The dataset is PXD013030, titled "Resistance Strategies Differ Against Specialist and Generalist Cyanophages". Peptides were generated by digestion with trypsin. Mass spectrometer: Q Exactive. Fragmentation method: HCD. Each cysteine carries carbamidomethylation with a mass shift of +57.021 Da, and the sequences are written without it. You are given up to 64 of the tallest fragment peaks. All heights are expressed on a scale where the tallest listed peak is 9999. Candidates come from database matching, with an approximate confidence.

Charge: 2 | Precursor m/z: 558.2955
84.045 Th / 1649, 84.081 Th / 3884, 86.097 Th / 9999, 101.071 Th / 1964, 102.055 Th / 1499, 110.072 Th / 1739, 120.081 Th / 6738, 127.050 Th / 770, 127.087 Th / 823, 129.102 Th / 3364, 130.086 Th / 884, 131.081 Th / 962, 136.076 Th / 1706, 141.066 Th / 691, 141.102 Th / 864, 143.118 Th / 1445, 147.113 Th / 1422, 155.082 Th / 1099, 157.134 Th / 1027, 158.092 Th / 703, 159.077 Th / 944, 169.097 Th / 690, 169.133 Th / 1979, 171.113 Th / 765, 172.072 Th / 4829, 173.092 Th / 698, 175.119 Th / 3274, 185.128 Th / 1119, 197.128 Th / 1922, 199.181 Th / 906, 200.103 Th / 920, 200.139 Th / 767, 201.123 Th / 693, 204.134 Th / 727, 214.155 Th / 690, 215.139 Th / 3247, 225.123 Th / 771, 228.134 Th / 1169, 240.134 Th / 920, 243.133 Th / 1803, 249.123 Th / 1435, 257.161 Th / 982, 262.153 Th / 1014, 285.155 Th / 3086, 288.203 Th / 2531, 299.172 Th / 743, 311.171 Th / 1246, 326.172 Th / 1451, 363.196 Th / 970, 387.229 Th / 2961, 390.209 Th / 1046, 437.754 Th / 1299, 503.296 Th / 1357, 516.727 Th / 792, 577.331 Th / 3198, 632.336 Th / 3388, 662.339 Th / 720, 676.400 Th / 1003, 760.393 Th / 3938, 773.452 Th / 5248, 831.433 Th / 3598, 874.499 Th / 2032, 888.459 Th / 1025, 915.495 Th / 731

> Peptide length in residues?
Number of residues: 10.

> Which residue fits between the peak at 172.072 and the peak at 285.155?
The separation is 113.083, consistent with leucine or isoleucine (L/I) at residue mass 113.084.

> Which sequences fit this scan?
{"GNLAQELQSR": "99%"}

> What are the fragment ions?
| m/z | ion |
|---|---|
| 84.045 | E-H2O immonium |
| 86.097 | L/I immonium |
| 101.071 | Q immonium |
| 102.055 | E immonium |
| 158.092 | y1-NH3 |
| 172.072 | b2 |
| 175.119 | y1 |
| 257.161 | a3 |
| 262.153 | y2 |
| 285.155 | b3 |
| 299.172 | internal NLA |
| 390.209 | y3 |
| 503.296 | y4 |
| 632.336 | y5 |
| 760.393 | y6 |
| 831.433 | y7 |

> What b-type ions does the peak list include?
b2 and b3.

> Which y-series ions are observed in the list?
y1, y2, y3, y4, y5, y6 and y7.